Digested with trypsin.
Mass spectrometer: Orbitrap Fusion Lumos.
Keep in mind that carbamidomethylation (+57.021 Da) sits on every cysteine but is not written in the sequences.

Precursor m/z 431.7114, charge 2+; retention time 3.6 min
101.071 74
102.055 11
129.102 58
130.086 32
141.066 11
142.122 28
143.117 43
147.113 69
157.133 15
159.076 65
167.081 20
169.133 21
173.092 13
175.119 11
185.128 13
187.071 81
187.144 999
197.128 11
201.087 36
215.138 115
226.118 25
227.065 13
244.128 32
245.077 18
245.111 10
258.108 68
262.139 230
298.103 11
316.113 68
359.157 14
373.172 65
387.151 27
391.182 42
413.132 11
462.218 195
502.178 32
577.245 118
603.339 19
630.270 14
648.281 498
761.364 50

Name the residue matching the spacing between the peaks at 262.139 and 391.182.
A gap of 129.043 fits glutamate (E), residue mass 129.043.

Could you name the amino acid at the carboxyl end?
K (lysine).

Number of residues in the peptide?
8 residues in total.

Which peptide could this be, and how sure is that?
TLADAEDK
Estimated probability: 99%

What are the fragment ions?
imm(E): 102.055
y1-H2O: 129.102
y1-NH3: 130.086
y1: 147.113
internal LA-CO: 157.133
internal AD-CO: 159.076
internal AE-CO: 173.092
internal LA: 185.128
internal AD: 187.071
a2: 187.144
b2-H2O: 197.128
internal AE: 201.087
b2: 215.138
internal ED-H2O: 227.065
y2-H2O: 244.128
internal ED: 245.077
y2-NH3: 245.111
internal ADA: 258.108
y2: 262.139
internal DAE-H2O: 298.103
internal DAE: 316.113
y3-H2O: 373.172
internal ADAE: 387.151
y3: 391.182
y4: 462.218
y5: 577.245
y6-H2O: 630.270
y6: 648.281
y7: 761.364

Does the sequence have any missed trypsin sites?
The peptide contains none.